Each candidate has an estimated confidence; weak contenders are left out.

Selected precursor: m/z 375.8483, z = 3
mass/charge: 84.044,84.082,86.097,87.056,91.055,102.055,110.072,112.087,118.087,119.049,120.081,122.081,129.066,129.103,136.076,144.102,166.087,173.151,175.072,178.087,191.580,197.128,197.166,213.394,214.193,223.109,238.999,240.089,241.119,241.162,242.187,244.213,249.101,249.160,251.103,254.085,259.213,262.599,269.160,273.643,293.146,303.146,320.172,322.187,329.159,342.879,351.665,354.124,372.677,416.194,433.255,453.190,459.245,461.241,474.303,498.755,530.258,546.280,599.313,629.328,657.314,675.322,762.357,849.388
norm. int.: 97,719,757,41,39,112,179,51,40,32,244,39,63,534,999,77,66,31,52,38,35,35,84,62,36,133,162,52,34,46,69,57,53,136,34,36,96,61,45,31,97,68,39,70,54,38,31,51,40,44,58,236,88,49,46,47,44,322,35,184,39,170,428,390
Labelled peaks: {"y_1 +F": 166.087, "y_2 +R": 322.187, "y_3 +H": 459.245, "y_4 +S": 546.280, "y_4^2": 273.643, "y_5 +E": 675.322, "y_6 +S": 762.357, "y_7 +S": 849.388, "y_5-H2O": 657.314, "y_5-H2O^2": 329.159, "y_6-H2O^2": 372.677, "y_7-H2O^2": 416.194, "a_2": 249.160, "internal SS": 175.072, "internal YS-CO": 223.109, "internal YS": 251.103, "immonium E-H2O": 84.044, "immonium L/I": 86.097, "immonium E": 102.055, "immonium H": 110.072, "immonium R-NH3": 112.087, "immonium F": 120.081, "immonium Y": 136.076}
Call: LYSSESHRF
Probability: 90%
Elemental formula: C50H72N14O16
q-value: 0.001
Stretches of unproven order: L1-Y2

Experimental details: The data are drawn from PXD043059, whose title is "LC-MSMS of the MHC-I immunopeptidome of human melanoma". The origin of the sample is Homo sapiens. Sample details: extract: MHC class I immunoprecipitated peptides. The analysis was done without digesting the sample with a protease. The instrument was orbitrap.